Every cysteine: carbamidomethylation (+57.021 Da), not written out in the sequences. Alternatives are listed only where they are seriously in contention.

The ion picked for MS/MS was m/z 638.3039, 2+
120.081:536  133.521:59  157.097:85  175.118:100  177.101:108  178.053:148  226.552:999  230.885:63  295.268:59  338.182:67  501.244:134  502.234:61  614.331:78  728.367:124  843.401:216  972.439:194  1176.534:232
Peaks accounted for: y1 +R at 175.118, y2 +Y at 338.182, y3 +Y at 501.244, y4 +I at 614.331, y5 +N at 728.367, y6 +D at 843.401, y7 +E at 972.439, y9 +GF at 1176.534, b2 +VG at 157.097, imm F at 120.081
Best hit: VGFEDNIYYR
Chance of being right: 99%
Not ruled out: none in contention
Formula: C59H82N14O18
Error: +0.1 ppm
Backbone bonds with an ion: 9 of 9
Species: Fervidobacterium changbaicum
Neutral mass: 1274.593 Da

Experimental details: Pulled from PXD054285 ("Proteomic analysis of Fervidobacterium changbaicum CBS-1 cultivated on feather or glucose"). In terms of species, the sample is from Fervidobacterium changbaicum. The sample: strain: CBS-1; genome: CP026721. Digest: trypsin. For these measurements the instrument was Orbitrap Exploris 480.